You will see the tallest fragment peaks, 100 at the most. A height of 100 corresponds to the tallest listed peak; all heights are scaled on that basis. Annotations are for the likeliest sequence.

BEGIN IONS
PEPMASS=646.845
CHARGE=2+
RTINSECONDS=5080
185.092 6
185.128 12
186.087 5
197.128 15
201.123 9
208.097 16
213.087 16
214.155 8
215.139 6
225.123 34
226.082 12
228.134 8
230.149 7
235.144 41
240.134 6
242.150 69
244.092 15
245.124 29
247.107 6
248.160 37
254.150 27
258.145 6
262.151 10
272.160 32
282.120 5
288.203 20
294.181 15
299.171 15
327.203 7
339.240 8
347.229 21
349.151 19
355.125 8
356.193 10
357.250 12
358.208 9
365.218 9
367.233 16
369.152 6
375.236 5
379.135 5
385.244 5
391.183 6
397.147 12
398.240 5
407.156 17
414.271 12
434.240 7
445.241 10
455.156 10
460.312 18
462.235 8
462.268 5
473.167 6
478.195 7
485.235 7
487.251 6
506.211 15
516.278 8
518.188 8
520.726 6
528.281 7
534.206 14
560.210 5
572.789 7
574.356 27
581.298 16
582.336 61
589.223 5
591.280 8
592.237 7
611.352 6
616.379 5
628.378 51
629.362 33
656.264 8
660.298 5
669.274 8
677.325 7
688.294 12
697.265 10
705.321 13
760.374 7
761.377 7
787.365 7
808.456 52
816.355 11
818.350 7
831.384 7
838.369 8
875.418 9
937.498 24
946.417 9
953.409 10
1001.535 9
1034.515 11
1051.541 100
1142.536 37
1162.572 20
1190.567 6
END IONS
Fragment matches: [(248.160, "y2 +TK"), (347.229, "y3 +V"), (460.312, "y4 +L"), (574.356, "y5 +N"), (808.456, "y7 +YA"), (937.498, "y8 +E"), (1051.541, "y9 +N"), (242.150, "b2 +LQ"), (356.193, "b3 +N"), (485.235, "b4 +E"), (230.149, "y2-H2O"), (1034.515, "y9-NH3"), (1162.572, "y10-NH3"), (581.298, "y10-H2O²⁺"), (225.123, "b2-NH3"), (816.355, "b7-NH3"), (214.155, "a2"), (299.171, "internal ANL"), (327.203, "internal NLV"), (349.151, "internal YAN"), (398.240, "internal ANLV"), (407.156, "internal NEY"), (462.235, "internal YANL"), (478.195, "internal NEYA")]
Peptide: LQNEYANLVTK 99%
Modified residues: none
Molecular formula: C57H93N15O19
Monoisotopic mass: 1291.6772 Da
Matched intensity: 38%
Cleavages seen: 7 of 10
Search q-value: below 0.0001
From protein: VpsC protein (vpsC, Q8KFK1)
Protein's organism: Chlorobaculum tepidum
Observed mass: 1291.675 Da
Stretches of unproven order: L1-Q2, Y5-A6, T10-K11

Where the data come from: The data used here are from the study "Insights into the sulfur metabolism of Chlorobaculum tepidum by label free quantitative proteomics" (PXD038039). Species: Chlorobaculum tepidum TLS. Sample details: material: whole cell lysate; time: 40 hours post incubation. The enzyme used for digestion was trypsin. Note that fragmentation was by HCD.